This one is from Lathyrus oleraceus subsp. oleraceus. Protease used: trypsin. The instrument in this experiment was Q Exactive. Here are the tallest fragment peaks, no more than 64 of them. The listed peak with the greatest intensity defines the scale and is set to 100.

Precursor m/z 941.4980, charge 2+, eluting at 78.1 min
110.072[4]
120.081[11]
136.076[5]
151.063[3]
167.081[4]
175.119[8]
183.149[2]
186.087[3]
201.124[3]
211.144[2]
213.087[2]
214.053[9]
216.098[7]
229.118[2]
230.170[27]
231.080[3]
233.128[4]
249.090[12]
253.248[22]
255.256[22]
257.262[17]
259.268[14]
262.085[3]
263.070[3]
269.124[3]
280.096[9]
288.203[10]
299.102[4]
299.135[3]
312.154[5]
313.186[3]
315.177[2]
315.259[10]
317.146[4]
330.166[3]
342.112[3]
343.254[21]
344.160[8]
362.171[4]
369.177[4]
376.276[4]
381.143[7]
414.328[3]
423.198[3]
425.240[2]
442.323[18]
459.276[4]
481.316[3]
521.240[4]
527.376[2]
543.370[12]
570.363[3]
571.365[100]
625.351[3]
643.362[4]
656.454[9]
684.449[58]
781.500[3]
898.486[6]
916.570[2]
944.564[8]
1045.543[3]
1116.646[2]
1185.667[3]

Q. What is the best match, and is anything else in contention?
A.
* (+229.16)-LVEIPYTASLGQTM(+15.99)N (0.99)

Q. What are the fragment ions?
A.
  280.096 y2
  381.143 y3
  343.254 b1
  442.323 b2
  571.365 b3
  684.449 b4
  781.500 b5
  944.564 b6
  1116.646 b8
  216.098 y2-64
  262.085 y2-18
  263.070 y2-17
  317.146 y3-64
  1185.667 b9-18
  315.259 a1
  414.328 a2
  543.370 a3
  656.454 a4
  916.570 a6
  183.149 int(IP-28)
  186.087 int(GQ)
  201.124 int(SL)
  211.144 int(IP)
  229.118 int(VE)
  231.080 int(TM(+15.99)-18)
  249.090 int(TM(+15.99))
  344.160 int(PYT-18)
  362.171 int(PYT)
  136.076 imm Y
  230.170 whole tag

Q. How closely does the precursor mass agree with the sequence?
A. The m/z calculates to 941.4951, so the error is +3.1 ppm.

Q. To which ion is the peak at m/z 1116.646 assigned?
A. mz=1116.646; ion=b8; description=the first 8 residues (LVEIPYTA), charge 1+

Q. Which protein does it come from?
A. CBS domain-containing protein (KIW84_058323, A0A9D4X4N2, Pisum sativum), residues 37 to 51.